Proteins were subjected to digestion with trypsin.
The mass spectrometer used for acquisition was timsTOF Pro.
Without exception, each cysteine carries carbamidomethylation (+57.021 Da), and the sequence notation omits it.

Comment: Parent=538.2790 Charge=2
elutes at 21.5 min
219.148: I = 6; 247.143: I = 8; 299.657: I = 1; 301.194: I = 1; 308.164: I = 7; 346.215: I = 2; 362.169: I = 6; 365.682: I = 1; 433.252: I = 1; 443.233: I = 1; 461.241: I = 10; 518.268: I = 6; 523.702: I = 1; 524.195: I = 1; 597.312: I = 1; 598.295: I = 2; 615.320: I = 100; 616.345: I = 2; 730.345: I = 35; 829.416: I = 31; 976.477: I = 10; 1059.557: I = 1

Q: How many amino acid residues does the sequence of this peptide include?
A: The peptide is 10 residues long.

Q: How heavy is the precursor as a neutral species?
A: Result 1074.543 Da; calc: (m/z − 1.00728) × 2.

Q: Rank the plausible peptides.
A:
  VFVDPGQASR (99%)

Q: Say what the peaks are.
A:
219.148,a2
247.143,b2
308.164,y6++
346.215,b3
362.169,FVD internal
365.682,y7++
443.233,b4-H2O
461.241,b4
518.268,y5
597.312,b6-H2O
598.295,y6-NH3
615.320,b6
730.345,y7
829.416,y8
976.477,y9

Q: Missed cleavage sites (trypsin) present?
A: It has none.